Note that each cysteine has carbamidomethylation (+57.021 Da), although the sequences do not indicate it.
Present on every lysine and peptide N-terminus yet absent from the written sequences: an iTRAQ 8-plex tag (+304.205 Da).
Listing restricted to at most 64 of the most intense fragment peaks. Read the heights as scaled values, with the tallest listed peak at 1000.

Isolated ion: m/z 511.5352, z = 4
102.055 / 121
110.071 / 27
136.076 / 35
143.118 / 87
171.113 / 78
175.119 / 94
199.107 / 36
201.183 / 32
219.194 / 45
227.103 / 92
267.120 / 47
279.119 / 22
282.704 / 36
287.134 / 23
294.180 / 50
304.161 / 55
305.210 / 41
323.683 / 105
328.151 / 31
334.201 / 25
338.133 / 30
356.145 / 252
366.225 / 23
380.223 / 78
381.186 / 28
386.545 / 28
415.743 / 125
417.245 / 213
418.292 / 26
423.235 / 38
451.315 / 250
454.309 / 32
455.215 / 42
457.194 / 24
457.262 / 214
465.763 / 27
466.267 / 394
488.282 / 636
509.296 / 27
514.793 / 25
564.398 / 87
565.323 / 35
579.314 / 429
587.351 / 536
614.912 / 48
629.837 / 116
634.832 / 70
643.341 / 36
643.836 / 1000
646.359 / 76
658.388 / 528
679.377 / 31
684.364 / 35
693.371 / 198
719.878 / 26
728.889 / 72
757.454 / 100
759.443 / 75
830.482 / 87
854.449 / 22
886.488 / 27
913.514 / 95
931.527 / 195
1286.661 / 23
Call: GFHIATPEEVAVALER
Conf.: 0.99
Monoisotopic mass: 2042.1103 Da
Intensity explained: 86%
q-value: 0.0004
Protein match: Uncharacterized protein (PTTT1_LOCUS7351, A0A8J9S3F7)
Protein's organism: Phaeodactylum tricornutum
Order not shown by the fragments: G1-F2
Assigned peaks: 102.055 = imm E, 110.071 = imm H, 143.118 = int VA-CO, 171.113 = int VA, 175.119 = y(1), 199.107 = int TP, 227.103 = int PE, 287.134 = y(2)-NH3, 294.180 = y(5)^2, 304.161 = y(2), 305.210 = tag ion, 323.683 = b(3)^2, 328.151 = int TPE, 338.133 = int PEE-H2O, 356.145 = int PEE, 380.223 = b(4)^2, 415.743 = b(5)^2, 417.245 = y(3), 423.235 = int HIAT, 455.215 = int PEEV, 457.194 = int TPEE, 457.262 = b(6)-H2O^2, 466.267 = b(6)^2, 488.282 = y(4), 509.296 = b(2), 514.793 = b(7)^2, 579.314 = b(8)^2, 587.351 = y(5), 634.832 = b(9)-H2O^2, 643.836 = b(9)^2, 646.359 = b(3), 658.388 = y(6), 684.364 = b(10)-H2O^2, 693.371 = b(10)^2, 719.878 = b(11)-H2O^2, 728.889 = b(11)^2, 757.454 = y(7), 759.443 = b(4), 830.482 = b(5), 886.488 = y(8), 913.514 = b(6)-H2O, 931.527 = b(6), 1286.661 = b(9)

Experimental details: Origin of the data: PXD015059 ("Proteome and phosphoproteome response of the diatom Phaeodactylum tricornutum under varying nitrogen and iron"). Source species: Phaeodactylum tricornutum. The sample: material: cells. Peptides were generated by digestion with trypsin. Data acquired on LTQ Orbitrap Velos.